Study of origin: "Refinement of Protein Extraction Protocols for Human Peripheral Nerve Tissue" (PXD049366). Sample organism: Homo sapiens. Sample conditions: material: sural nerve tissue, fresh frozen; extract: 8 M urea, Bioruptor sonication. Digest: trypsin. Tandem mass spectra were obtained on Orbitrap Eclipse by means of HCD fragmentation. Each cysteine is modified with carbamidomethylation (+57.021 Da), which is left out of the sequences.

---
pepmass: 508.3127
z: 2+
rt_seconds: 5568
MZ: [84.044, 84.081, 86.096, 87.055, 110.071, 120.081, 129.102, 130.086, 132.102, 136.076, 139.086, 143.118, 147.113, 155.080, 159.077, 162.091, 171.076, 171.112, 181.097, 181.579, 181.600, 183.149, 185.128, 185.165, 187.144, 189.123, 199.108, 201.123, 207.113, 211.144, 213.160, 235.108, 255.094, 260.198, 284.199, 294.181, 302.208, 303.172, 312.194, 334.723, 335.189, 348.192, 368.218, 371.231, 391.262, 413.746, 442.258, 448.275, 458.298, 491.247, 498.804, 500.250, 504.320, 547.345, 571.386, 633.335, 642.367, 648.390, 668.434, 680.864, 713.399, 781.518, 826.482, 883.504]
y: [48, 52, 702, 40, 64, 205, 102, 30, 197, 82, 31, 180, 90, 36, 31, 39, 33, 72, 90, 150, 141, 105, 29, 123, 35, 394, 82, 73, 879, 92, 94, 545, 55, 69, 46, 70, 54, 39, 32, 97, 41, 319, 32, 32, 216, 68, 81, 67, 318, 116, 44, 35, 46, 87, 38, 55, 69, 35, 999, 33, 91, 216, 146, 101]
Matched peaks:
- 147.113: y1
- 260.198: y2
- 458.298: y4
- 571.386: y5
- 668.434: y6
- 334.723: y6^2
- 781.518: y7
- 391.262: y7^2
- 235.108: b2
- 348.192: b3
- 129.102: y1-H2O
- 130.086: y1-NH3
- 207.113: a2
- 171.112: int PT-CO
- 181.097: int PT-H2O
- 183.149: int LP-CO
- 199.108: int PT
- 211.144: int LP
- 294.181: int LPT-H2O
- 312.194: int LPT
- 84.081: imm K-NH3
- 86.096: imm L/I
- 120.081: imm F
Best match: SFLPLPTIK, probability 99%
PTMs: none
Chemical formula: C50H82N10O12
Calculated monoisotopic mass: 1014.6114 Da
Mass error: -0.5 ppm
Share of listed intensity explained: 63%
Backbone bonds with an ion: 6 of 8
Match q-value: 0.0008
Protein match: Basement membrane-specific heparan sulfate proteoglycan core protein (HSPG2, P98160)
Protein positions: 3672-3680
Measured neutral mass: 1014.611 Da
Peptide ends: one end was not made by the enzyme